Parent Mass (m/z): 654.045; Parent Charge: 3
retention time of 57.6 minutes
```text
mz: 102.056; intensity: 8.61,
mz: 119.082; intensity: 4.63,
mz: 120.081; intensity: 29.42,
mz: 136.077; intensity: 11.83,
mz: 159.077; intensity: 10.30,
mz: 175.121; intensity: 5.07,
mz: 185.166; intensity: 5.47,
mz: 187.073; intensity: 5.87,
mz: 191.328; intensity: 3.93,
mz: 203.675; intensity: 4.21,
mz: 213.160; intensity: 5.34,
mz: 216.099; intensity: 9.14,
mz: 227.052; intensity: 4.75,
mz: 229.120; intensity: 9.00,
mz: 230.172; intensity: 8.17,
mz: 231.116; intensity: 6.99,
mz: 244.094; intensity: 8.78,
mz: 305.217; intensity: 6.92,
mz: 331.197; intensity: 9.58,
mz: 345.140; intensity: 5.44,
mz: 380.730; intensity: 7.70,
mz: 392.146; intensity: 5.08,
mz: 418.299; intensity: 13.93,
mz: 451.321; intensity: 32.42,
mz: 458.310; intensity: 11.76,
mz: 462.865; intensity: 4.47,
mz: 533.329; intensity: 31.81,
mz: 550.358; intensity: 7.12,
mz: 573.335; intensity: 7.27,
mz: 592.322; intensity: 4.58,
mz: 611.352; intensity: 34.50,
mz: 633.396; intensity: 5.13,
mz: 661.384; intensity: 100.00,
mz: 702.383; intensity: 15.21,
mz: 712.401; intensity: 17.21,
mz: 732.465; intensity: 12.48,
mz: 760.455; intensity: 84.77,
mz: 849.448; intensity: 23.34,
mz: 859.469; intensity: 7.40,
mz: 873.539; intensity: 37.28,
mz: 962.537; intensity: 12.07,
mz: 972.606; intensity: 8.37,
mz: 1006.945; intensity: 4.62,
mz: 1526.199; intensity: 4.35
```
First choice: [TMTpro]-LDQVLVEFTC[Carbamidomethyl]K[TMTpro] (99%)
Theoretical neutral mass: 1959.0996 Da; Intensity explained: 70%; From protein: Exostosin-like 3 (Extl3, Q9WVL6); Location: 390-400; Residues whose order the peaks leave open: none
Identified fragments: 102.056 (Imm-E) | 120.081 (Imm-F) | 185.166 (VL-CO internal) | 213.160 (VL internal) | 216.099 (DQ-CO internal) | 229.120 (VE internal) | 244.094 (DQ internal) | 305.217 (intact tag) | 418.299 (b1) | 451.321 (y1) | 533.329 (b2) | 592.322 (y7-NH3^2) | 611.352 (y2) | 633.396 (a3) | 661.384 (b3) | 712.401 (y3) | 760.455 (b4) | 859.469 (y4) | 873.539 (b5) | 972.606 (b6)

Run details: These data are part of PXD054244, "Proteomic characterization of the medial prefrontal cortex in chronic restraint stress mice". This one is from Mus musculus. Medial prefrontal cortex lysed in SDS buffer with protease inhibitors, reduced with DTT, alkylated with iodoacetamide, acetone precipitated, digested, TMT labelled; LC-MS/MS on Orbitrap Fusion Lumos. Peptides were generated by digestion with trypsin. Data acquired on Orbitrap Fusion Lumos.